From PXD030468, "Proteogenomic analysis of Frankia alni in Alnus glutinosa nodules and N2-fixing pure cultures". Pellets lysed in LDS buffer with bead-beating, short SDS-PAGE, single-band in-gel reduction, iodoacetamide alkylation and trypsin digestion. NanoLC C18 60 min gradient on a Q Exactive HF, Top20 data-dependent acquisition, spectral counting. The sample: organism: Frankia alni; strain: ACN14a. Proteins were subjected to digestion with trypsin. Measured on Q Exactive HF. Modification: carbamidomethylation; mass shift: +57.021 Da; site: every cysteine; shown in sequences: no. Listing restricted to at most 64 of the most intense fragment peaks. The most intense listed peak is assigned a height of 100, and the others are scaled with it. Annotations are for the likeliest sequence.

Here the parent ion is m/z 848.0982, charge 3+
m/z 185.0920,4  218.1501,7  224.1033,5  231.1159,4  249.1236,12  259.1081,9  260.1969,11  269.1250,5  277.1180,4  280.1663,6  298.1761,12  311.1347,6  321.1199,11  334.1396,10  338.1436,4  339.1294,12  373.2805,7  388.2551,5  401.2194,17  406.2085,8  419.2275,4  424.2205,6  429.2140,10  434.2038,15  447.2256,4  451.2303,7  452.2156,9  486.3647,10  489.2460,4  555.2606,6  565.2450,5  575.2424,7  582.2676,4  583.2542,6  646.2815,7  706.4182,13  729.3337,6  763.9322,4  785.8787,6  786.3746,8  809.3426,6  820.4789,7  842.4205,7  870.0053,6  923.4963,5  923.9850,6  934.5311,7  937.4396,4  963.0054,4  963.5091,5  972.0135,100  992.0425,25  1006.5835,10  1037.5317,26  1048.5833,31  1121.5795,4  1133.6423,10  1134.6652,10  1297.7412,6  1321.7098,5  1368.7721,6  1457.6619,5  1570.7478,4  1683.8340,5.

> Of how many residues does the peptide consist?
A total of 23 residues.

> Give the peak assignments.
260.1969 y2, 373.2805 y3, 486.3647 y4, 1006.5835 y8, 1297.7412 y10, 1368.7721 y11, 972.0135 y17^2+, 1037.5317 y18^2+, 269.1250 b3, 963.0054 y17-H2O^2+, 338.1436 b4-H2O, 339.1294 b4-NH3, 451.2303 b5-H2O, 452.2156 b5-NH3, 582.2676 b6-H2O, 583.2542 b6-NH3, 842.4205 prec-NH3^3+, 185.0920 internal-PS, 249.1236 internal-FE-CO, 259.1081 internal-FE-H2O, 277.1180 internal-FE, 280.1663 internal-PSL-H2O, 298.1761 internal-PSL, 429.2140 internal-PSLM, 575.2424 internal-PGGSFE, 963.5091 y17-H2O^2+ isotope

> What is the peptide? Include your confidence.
{"NGPSLMPGGSFEAYKYIEDILLK": 0.99}

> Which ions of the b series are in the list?
b3.

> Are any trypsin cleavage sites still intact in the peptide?
Uncut after K15; total 1.

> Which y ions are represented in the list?
y2, y3, y4, y8, y10, y11, y17 and y18.